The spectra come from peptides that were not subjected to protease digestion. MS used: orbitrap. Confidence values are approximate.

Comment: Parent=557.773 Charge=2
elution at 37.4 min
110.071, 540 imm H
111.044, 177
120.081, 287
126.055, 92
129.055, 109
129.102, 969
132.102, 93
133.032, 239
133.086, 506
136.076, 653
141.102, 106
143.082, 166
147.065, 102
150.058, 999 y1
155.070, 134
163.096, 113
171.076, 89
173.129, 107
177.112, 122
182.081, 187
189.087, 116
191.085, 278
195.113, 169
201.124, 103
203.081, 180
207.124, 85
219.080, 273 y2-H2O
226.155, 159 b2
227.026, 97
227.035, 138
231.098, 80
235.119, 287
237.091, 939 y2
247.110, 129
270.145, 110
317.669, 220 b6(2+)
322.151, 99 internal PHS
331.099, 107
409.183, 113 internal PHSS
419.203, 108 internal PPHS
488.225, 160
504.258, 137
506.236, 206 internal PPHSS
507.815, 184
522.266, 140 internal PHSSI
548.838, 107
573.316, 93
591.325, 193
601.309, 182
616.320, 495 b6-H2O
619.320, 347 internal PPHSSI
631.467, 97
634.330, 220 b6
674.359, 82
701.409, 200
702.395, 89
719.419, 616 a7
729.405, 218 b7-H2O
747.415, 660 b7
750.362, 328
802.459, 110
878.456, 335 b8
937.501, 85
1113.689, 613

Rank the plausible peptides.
{"KPPHSSIMSM": "almost certain, 99%"}